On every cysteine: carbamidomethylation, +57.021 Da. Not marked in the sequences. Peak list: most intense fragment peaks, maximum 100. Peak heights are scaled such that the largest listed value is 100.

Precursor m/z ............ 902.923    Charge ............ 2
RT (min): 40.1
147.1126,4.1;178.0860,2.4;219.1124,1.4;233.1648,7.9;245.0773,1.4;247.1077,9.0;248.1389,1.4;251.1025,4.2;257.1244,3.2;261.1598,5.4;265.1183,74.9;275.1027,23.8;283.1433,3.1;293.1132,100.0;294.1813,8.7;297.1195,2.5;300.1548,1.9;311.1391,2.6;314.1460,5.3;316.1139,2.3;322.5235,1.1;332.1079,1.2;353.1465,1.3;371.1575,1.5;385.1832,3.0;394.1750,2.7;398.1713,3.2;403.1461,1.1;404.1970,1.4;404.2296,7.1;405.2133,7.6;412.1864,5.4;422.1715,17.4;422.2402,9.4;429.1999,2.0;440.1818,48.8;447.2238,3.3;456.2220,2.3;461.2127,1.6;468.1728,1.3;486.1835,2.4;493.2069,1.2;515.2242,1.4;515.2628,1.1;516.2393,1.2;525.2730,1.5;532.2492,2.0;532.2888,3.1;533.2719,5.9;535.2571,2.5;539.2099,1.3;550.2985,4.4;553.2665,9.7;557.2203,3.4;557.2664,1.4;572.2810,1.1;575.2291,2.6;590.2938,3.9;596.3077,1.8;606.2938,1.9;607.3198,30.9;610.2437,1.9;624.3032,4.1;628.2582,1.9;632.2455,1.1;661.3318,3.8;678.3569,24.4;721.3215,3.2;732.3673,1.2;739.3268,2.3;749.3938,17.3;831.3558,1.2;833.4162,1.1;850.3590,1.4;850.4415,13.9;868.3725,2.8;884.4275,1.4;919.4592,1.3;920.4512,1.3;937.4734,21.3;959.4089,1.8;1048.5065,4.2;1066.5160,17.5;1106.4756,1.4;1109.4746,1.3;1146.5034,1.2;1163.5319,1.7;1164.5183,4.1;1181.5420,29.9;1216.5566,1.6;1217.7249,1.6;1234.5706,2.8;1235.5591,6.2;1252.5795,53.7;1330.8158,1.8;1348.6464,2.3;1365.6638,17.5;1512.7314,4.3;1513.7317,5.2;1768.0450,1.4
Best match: [Acetyl]-SYFIADESTAAGQQFK [leaning]
Annotation: 147.1126 y1; 233.1648 internal FI-CO; 245.0773 internal DE; 257.1244 internal QQ; 261.1598 internal FI; 265.1183 a2; 275.1027 b2-H2O; 283.1433 internal YF-CO; 293.1132 b2; 294.1813 y2; 300.1548 internal IAD; 311.1391 internal YF; 314.1460 internal GQQ; 316.1139 internal ADE; 332.1079 internal DES; 385.1832 internal AGQQ; 403.1461 internal ADES; 404.2296 y3-H2O; 405.2133 y3-NH3; 412.1864 a3; 422.1715 b3-H2O; 422.2402 y3; 429.1999 internal IADE; 440.1818 b3; 447.2238 internal FIAD; 461.2127 internal GQQF; 525.2730 a4; 532.2888 y4-H2O; 533.2719 y4-NH3; 535.2571 b4-H2O; 550.2985 y4; 553.2665 b4; 590.2938 y5-NH3; 596.3077 a5; 606.2938 b5-H2O; 607.3198 y5; 624.3032 b5; 661.3318 y6-NH3; 678.3569 y6; 721.3215 b6-H2O; 732.3673 y7-NH3; 739.3268 b6; 749.3938 y7; 833.4162 y8-NH3; 850.3590 b7-H2O; 850.4415 y8; 868.3725 b7; 919.4592 y9-H2O; 920.4512 y9-NH3; 937.4734 y9; 1048.5065 y10-H2O; 1066.5160 y10; 1109.4746 b10-H2O; 1163.5319 y11-H2O; 1164.5183 y11-NH3; 1181.5420 y11; 1234.5706 y12-H2O; 1235.5591 y12-NH3; 1252.5795 y12; 1348.6464 y13-NH3; 1365.6638 y13; 1512.7314 y14; 1513.7317 y14+i

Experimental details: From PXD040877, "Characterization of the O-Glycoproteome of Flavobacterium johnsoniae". The sample was prepared from Flavobacterium johnsoniae UW101. Sample details: strain: UW101; extract: SDS-PAGE gel bands, trypsin digest. Peptides were generated by digestion with trypsin. What were the spectra measured on? Orbitrap Fusion Lumos.